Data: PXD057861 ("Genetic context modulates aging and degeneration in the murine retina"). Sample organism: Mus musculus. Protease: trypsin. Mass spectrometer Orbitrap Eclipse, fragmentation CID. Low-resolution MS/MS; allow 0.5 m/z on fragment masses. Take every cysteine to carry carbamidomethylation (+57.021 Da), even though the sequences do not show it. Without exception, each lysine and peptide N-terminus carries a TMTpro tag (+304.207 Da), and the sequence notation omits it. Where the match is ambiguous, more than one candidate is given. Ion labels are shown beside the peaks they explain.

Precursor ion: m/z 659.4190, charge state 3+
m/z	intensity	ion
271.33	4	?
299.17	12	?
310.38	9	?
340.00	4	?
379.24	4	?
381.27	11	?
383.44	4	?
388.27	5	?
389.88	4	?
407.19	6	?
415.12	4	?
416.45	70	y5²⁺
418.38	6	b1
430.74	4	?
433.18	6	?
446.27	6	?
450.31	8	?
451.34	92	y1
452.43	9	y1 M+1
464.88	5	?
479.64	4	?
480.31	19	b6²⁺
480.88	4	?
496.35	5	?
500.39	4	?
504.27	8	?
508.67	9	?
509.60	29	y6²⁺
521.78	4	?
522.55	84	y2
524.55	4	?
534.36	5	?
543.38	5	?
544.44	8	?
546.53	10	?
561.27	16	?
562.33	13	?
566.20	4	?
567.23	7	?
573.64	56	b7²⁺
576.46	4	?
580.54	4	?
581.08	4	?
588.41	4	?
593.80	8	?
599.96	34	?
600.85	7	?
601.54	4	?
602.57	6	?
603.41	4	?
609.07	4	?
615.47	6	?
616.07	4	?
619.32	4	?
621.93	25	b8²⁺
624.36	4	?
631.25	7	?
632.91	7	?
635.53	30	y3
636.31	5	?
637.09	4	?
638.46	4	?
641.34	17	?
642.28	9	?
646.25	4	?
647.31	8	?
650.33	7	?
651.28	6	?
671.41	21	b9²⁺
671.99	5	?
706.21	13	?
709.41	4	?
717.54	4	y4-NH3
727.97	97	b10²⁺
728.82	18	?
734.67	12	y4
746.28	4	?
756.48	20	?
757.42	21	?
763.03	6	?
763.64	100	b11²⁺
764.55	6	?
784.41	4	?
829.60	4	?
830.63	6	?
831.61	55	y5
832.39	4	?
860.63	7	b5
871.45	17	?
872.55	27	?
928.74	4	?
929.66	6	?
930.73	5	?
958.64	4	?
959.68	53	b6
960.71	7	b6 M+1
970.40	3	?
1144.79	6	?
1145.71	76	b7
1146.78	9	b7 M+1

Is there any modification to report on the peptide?
The answer is no.

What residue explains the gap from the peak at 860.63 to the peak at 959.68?
The observed gap, 99.05, agrees with the residue mass of valine (V), 99.07.

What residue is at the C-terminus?
Lysine (K).

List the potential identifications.
1. ILTDIVWPVIAK	99%

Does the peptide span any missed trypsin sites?
No, none.

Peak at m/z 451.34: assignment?
You are looking at y1 at m/z 451.34, which corresponds to the last residue (K), charge 1+.